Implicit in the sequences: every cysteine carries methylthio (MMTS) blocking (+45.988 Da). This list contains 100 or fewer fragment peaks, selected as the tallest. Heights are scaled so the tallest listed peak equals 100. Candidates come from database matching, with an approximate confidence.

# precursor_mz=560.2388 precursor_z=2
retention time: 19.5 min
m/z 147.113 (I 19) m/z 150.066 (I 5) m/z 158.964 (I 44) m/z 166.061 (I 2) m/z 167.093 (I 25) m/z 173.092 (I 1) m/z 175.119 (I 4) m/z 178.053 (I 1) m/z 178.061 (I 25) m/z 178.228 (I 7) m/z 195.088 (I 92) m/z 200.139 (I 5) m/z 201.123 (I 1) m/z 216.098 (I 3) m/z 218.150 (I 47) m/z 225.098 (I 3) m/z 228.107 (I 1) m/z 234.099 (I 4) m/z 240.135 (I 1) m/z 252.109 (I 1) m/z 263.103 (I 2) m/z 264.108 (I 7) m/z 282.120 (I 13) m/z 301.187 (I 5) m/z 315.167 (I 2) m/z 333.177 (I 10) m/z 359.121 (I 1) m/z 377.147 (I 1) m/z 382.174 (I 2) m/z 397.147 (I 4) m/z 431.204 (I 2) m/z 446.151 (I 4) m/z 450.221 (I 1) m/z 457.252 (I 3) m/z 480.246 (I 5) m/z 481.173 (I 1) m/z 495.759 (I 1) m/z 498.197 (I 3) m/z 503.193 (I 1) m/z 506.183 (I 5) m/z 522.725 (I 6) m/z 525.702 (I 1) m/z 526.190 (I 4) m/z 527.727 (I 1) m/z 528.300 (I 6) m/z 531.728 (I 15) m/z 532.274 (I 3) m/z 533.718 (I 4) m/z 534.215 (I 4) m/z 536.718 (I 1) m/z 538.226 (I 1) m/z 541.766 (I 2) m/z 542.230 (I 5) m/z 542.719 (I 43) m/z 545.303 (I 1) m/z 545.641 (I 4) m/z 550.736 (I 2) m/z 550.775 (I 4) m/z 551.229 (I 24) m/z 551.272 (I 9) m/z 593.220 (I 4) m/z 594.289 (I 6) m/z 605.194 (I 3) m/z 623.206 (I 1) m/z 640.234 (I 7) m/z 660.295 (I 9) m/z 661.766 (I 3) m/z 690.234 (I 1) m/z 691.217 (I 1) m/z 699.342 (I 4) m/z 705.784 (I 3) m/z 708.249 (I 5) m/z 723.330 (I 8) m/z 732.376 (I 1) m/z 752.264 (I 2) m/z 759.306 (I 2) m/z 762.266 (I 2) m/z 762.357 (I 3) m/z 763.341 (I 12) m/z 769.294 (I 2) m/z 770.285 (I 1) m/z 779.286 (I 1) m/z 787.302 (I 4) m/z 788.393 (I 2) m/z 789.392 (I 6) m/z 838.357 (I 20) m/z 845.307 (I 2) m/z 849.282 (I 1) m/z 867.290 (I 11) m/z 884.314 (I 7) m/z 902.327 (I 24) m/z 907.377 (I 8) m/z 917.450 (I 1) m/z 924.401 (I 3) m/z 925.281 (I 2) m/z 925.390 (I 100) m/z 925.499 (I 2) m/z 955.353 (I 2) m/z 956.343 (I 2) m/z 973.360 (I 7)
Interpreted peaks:
y(1) +K 147.113
y(8) 925.390
y(9)^2 +H 531.728
b(2) +GH 195.088
b(5) +NFC 605.194
b(9) 973.360
y(8)-H2O 907.377
y(9)-H2O^2 522.725
b(9)-H2O 955.353
b(9)-NH3 956.343
a(2) 167.093
prec-H2O^2 551.229
Proposed peptides:
1. GHNFCAEAPK, tentative
2. GHNFCAEPAK, speculative
The peaks leave doubt about the order of one residue pair.
Precursor neutral mass: 1118.463 Da

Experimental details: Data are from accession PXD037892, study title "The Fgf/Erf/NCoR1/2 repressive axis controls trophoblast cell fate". The sample derives from Mus musculus. Sample conditions: strain: TSGFP trophoblast stem cell line; material: trophoblast stem cells; genotype: Tbl1x-3xFlag overexpression; treatment: PD0325901; dose: 3 µM; extract: anti-FLAG co-immunoprecipitation of nuclear extract, on-bead digest; method: Orbitrap Fusion Lumos. The proteins had been digested by trypsin. Which fragmentation method? HCD.